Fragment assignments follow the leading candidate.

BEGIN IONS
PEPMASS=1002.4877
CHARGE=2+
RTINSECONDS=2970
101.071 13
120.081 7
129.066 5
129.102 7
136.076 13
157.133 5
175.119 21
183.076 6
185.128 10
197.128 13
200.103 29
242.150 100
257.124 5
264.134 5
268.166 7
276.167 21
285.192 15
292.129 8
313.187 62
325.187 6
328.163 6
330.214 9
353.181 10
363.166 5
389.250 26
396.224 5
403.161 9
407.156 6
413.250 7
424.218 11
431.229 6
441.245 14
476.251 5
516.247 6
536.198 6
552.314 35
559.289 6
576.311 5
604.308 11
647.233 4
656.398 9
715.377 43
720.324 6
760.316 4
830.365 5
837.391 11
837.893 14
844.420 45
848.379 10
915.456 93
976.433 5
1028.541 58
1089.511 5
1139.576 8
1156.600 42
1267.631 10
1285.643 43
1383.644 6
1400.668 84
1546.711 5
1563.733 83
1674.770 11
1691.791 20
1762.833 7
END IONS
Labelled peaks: 175.12 (y1 +R); 276.17 (y2 +T); 389.25 (y3 +L); 552.31 (y4 +Y); 715.38 (y5 +Y); 844.42 (y6 +E); 915.46 (y7 +A); 1028.54 (y8 +L); 1156.60 (y9 +Q); 1285.64 (y10 +E); 1400.67 (y11 +D); 1563.73 (y12 +Y); 1691.79 (y13 +Q); 1762.83 (y14 +A); 129.07 (b2 +GA); 242.15 (b3 +L); 313.19 (b4 +A); 441.25 (b5 +Q); 604.31 (b6 +Y); 848.38 (b8 +DE); 976.43 (b9 +Q); 1089.51 (b10 +L); 1139.58 (y9-NH3); 1267.63 (y10-H2O); 1383.64 (y11-NH3); 1546.71 (y12-NH3); 1674.77 (y13-NH3); 837.39 (y13-H2O 2+); 837.89 (y13-NH3 2+); 424.22 (b5-NH3); 830.37 (b8-H2O); 101.07 (a2); 285.19 (a4); 413.25 (a5); 576.31 (a6); 157.13 (internal AL-CO); 185.13 (internal AL); 200.10 (internal AQ); 264.13 (internal QY-CO); 292.13 (internal QY); 363.17 (internal AQY); 407.16 (internal QYD); 476.25 (internal LAQY); 536.20 (internal QYDE); 136.08 (immonium Y)
Sequences that fit:
- GALAQYDEQLAEYYLTR | high
Modifications: none
Chemical formula: C90H134N22O30
Calculated mass: 2002.9636 Da
Precursor error: -1.4 ppm
Share of listed intensity explained: 89%
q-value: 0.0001
Precursor neutral mass: 2002.961 Da
Order not fixed by the main ion series: G1-A2

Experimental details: For digestion, trypsin was used. Mass spectrometer: Orbitrap Exploris 480. Fragmentation method: HCD.